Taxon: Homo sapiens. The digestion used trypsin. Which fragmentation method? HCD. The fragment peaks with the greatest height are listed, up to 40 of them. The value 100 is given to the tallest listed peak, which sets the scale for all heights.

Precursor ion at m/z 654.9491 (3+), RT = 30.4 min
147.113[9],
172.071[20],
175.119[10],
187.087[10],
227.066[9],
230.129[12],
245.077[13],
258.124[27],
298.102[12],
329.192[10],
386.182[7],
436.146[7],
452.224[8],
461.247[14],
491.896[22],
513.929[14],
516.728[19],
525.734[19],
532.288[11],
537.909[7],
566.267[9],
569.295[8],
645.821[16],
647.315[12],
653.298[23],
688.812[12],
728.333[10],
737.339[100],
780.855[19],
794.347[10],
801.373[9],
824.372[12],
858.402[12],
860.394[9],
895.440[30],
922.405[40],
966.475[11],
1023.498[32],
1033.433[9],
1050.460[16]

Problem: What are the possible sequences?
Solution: EDASSPAGTEDSHLNGYGR
Certainty: strong

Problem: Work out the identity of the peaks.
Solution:
175.12 y1
227.07 b2-H2O
245.08 b2
298.10 b3-H2O
452.22 y4
566.27 y5
653.30 y12 2+
688.81 y13 2+
728.33 y14-H2O 2+
737.34 y14 2+
780.86 y15 2+
824.37 y16 2+

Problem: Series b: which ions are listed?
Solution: b2.

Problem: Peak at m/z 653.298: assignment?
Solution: The peak at m/z 653.298 is assigned to y12 2+, which represents the last 12 residues (GTEDSHLNGYGR), charge 2+.